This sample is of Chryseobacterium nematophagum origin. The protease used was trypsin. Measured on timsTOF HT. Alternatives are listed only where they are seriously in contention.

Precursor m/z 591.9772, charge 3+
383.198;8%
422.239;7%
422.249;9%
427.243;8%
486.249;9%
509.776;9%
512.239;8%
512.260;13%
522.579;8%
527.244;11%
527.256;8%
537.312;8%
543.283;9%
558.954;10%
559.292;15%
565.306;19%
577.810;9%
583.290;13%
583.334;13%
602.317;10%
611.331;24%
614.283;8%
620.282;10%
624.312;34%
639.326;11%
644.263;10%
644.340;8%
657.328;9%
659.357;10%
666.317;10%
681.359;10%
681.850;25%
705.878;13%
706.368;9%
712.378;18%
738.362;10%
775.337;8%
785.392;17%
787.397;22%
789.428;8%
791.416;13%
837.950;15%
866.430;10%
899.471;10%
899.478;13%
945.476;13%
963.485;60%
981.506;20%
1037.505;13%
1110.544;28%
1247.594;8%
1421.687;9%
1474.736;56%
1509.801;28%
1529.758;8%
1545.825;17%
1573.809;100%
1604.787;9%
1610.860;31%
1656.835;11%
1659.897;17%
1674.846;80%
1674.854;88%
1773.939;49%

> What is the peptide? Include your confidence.
VTVNIHFPTVEDM[+15.9949]KK
Probability: 99%
Lower-ranked matches: none found

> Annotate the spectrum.
* 383.198 = y6 2+
* 422.239 = y3
* 512.260 = internal NIHF
* 558.954 = y14 3+
* 559.292 = y14 3+ isotope
* 602.317 = y5-CH4SO
* 624.312 = y10 2+
* 666.317 = y5
* 787.397 = y13 2+
* 866.430 = y7
* 945.476 = y8-H2O
* 963.485 = y8
* 1110.544 = y9
* 1247.594 = y10
* 1474.736 = y12
* 1509.801 = y13-CH4SO
* 1573.809 = y13
* 1610.860 = y14-CH4SO
* 1656.835 = y14-H2O
* 1674.854 = y14